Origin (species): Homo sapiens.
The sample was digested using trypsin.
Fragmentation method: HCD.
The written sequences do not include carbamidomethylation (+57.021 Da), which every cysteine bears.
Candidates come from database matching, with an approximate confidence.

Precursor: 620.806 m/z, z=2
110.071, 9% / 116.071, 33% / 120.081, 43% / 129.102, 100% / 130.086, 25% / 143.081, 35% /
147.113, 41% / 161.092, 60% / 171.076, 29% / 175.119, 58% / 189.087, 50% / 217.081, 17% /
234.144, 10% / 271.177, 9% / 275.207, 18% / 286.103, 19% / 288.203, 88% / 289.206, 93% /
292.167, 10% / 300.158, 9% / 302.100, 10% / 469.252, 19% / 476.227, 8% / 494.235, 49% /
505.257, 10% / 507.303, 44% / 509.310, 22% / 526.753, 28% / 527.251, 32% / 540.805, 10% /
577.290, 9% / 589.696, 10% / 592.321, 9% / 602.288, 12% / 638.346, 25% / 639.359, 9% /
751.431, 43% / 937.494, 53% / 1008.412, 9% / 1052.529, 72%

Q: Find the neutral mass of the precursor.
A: 1239.597 Da, calculated as (m/z − 1.00728) × 2.

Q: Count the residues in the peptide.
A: 11 residues.

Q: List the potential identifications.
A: STDGEIEAYKK
Match probability: 0.99

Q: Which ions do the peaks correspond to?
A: 129.102 (y1-H2O), 1052.529 (y9), 161.092 (a2), 937.494 (y8), 189.087 (b2), 751.431 (y6), 147.113 (y1), 171.076 (b2-H2O), 130.086 (y1-NH3), 638.346 (y5), 509.310 (y4), 469.252 (y8 2+), 286.103 (b3-H2O), 275.207 (y2), 302.100 (int DGE), 577.290 (y10 2+)

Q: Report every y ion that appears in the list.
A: y1, y2, y4, y5, y6, y8, y9 and y10.

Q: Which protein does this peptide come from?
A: Coiled-coil domain-containing protein 40 (CCDC40, Q4G0X9), residues 529 to 539.

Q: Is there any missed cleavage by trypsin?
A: Yes, 1; the enzyme did not cut after K10.